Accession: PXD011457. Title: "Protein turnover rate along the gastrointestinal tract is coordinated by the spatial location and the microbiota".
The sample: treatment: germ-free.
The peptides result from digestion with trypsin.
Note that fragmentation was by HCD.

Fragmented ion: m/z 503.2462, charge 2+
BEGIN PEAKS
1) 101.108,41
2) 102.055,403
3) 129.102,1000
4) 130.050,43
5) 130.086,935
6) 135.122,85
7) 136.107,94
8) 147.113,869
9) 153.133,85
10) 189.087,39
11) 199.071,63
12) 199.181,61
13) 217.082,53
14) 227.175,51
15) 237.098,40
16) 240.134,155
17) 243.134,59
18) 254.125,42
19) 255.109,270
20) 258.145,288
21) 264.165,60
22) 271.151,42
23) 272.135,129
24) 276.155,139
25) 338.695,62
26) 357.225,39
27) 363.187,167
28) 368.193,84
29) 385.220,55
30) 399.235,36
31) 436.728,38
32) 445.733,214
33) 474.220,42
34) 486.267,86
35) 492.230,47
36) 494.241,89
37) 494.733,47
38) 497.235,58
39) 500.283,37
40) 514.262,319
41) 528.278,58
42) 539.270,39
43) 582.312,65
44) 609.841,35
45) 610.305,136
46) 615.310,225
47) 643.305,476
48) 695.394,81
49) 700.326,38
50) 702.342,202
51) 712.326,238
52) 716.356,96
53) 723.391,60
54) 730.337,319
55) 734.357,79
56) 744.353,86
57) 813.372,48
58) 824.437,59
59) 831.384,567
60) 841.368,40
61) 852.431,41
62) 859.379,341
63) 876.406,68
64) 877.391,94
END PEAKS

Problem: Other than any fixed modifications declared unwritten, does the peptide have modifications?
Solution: No reportable modification.

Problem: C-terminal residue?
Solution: Lysine (K).

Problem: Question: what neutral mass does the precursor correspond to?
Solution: Applying (m/z − 1.00728) × 2 yields 1004.478 Da.

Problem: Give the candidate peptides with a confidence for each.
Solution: {"DRLEESEK": "99%"}

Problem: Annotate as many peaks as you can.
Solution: 101.108 [immonium K] | 102.055 [immonium E] | 129.102 [y(1)-H2O] | 130.086 [y(1)-NH3] | 147.113 [y(1)] | 189.087 [int. ES-CO] | 199.071 [int. ES-H2O] | 217.082 [int. ES] | 243.134 [int. LE] | 254.125 [b(2)-H2O] | 255.109 [b(2)-NH3] | 258.145 [y(2)-H2O] | 272.135 [b(2)] | 276.155 [y(2)] | 357.225 [a(3)] | 363.187 [y(3)] | 368.193 [b(3)-NH3] | 385.220 [b(3)] | 399.235 [int. RLE] | 436.728 [y(7)-H2O^2] | 445.733 [y(7)^2] | 474.220 [y(4)-H2O] | 486.267 [a(4)] | 492.230 [y(4)] | 494.241 [parent-H2O^2] | 494.733 [parent-NH3^2] | 497.235 [b(4)-NH3] | 514.262 [b(4)] | 528.278 [int. RLEE] | 615.310 [a(5)] | 643.305 [b(5)] | 702.342 [a(6)] | 712.326 [b(6)-H2O] | 730.337 [b(6)] | 734.357 [y(6)] | 831.384 [a(7)] | 841.368 [b(7)-H2O] | 859.379 [b(7)]

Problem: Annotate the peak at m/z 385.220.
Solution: The annotation at m/z 385.220 is b(3), which stands for the first 3 residues (DRL), charge 1+.

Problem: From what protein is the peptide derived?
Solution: Kinesin family member 13B (Kif13b, A0A286YCV9), residues 395 to 402.